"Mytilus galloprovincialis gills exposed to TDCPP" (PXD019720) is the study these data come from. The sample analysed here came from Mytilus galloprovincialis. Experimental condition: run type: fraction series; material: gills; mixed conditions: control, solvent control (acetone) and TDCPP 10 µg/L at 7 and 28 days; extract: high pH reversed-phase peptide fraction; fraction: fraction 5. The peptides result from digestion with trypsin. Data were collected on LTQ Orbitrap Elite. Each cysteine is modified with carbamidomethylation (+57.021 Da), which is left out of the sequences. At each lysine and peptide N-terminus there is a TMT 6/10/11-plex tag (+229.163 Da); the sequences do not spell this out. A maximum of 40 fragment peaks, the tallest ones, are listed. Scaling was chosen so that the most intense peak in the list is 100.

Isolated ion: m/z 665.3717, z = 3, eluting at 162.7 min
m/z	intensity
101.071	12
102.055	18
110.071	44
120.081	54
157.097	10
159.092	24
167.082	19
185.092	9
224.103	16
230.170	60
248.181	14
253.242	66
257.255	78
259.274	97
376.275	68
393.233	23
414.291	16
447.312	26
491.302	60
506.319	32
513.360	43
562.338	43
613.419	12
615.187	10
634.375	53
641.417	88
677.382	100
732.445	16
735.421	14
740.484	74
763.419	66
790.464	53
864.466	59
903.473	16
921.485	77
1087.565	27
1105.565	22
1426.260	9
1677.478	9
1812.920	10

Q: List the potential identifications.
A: YLQETGPSVLWDK - 99%

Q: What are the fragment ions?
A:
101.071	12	immonium Q
102.055	18	immonium E
110.071	44	n/a
120.081	54	n/a
157.097	10	int PS-CO
159.092	24	immonium W
167.082	19	int PS-H2O
185.092	9	int PS
224.103	16	n/a
230.170	60	tag ion
248.181	14	n/a
253.242	66	n/a
257.255	78	n/a
259.274	97	n/a
376.275	68	y1
393.233	23	b1
414.291	16	n/a
447.312	26	n/a
491.302	60	y2
506.319	32	b2
513.360	43	n/a
562.338	43	n/a
613.419	12	n/a
615.187	10	n/a
634.375	53	b3
641.417	88	n/a
677.382	100	y3
732.445	16	n/a
735.421	14	a4
740.484	74	n/a
763.419	66	b4
790.464	53	y4
864.466	59	b5
903.473	16	b6-H2O
921.485	77	b6
1087.565	27	b8-H2O
1105.565	22	b8
1426.260	9	n/a
1677.478	9	n/a
1812.920	10	n/a

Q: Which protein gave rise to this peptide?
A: UTP--glucose-1-phosphate uridylyltransferase (MGAL_10B071031, A0A8B6ET33), residues 80 to 92.

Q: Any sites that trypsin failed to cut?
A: None present.

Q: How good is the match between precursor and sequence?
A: The theoretical value, m/z 665.3715, yields a relative error of +0.3 ppm.

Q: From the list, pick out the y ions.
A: y1, y2, y3 and y4.